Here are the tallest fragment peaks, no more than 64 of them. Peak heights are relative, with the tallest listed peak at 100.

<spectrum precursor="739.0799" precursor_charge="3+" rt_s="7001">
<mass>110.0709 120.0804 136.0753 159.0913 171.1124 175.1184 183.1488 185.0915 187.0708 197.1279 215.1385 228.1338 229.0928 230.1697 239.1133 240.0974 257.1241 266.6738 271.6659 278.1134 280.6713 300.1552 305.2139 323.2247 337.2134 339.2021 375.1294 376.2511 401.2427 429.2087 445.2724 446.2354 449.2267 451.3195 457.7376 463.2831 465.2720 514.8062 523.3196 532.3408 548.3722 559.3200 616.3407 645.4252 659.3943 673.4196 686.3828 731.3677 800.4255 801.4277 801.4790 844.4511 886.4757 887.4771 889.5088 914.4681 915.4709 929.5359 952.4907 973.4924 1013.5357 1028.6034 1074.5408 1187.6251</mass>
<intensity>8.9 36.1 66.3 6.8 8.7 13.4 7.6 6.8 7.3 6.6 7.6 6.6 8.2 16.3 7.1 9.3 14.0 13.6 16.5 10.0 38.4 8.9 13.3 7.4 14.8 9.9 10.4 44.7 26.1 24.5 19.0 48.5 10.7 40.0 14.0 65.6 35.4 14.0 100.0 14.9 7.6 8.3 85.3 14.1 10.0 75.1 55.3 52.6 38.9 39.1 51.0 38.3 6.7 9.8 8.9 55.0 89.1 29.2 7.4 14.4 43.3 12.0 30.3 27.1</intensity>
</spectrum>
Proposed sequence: (tmtpro)-ASPLQQVLTELN(deam)GIPSSR
Confidence: almost certain, 99%
Modified residues: a TMTpro tag on the N-terminus and deamidation on N12
Theoretical neutral mass: 2214.2181 Da
Precursor mass error: -0.1 ppm
Matched intensity: 45%
Bond coverage: 14 of 17
Species: Mus musculus
Observed mass: 2214.218 Da
Ions assigned: int GI = 171.1124, y1+ = 175.1184, int SP = 185.0915, int LT-H2O = 197.1279, int LT = 215.1385, int QV = 228.1338, int QQ = 257.1241, tag ion = 305.2139, int PLQ = 339.2021, b1+ = 376.2511, y4-NH3+ = 429.2087, b2-H2O+ = 445.2724, y4+ = 446.2354, b2+ = 463.2831, a3+ = 532.3408, y5+ = 559.3200, y6+ = 616.3407, a4+ = 645.4252, b4+ = 673.4196, y7+ = 731.3677, b5+ = 801.4790, y8+ = 844.4511, b6+ = 929.5359, y9+ = 973.4924, b7+ = 1028.6034, y10+ = 1074.5408, y11+ = 1187.6251

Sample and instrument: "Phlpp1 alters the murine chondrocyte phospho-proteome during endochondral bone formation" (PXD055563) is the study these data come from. In terms of species, the sample is from Mus musculus. Protein digestion was performed with trypsin. Spectrometer: Orbitrap Fusion Lumos.